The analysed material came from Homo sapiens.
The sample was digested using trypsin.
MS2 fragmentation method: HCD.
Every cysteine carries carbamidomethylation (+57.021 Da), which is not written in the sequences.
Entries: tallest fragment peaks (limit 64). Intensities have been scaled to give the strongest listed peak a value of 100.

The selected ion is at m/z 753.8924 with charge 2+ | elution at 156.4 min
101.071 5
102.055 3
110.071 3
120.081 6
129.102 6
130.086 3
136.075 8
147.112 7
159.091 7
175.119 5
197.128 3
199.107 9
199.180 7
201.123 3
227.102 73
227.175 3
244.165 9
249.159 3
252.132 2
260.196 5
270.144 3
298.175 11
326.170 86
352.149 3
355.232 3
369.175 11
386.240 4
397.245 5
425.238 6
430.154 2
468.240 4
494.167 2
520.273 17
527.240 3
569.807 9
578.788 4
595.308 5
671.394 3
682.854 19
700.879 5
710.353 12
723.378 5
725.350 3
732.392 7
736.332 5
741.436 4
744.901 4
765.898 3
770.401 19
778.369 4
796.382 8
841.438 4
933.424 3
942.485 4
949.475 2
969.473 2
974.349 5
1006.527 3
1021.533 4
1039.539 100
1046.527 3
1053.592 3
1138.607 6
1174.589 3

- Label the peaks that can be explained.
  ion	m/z
y(1) +K	147.11
y(2) +P	244.17
y(4) +AA	386.24
y(8)	770.40
y(9) +A	841.44
y(10) +T	942.49
y(11) +P	1039.54
y(11)++	520.27
y(12) +V	1138.61
y(12)++	569.81
y(14)++ +PE	682.85
b(3) +(+43.01)-VPE	369.18
b(4) +V	468.24
b(10)	1006.53
y(1)-H2O	129.10
y(1)-NH3	130.09
y(3)-NH3	298.18
y(11)-H2O	1021.53
internal-VP	197.13
internal-PT	199.11
internal-PE	227.10
internal-PTA-H2O	252.13
internal-PTA	270.14
internal-PEV	326.17
internal-PATDAA	527.24
internal-PEVPTA	595.31
E immonium	102.06

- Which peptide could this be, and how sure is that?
  (+43.01)-VPEVPTAPATDAAPK (prob. 0.99)

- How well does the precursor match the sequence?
  The error is -1.5 ppm relative to the theoretical m/z of 753.8936.

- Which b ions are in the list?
  b3, b4 and b10.

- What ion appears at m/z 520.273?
  The m/z 520.273 peak is y(11)++, meaning the last 11 residues (PTAPATDAAPK), charge 2+.

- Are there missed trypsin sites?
  None present.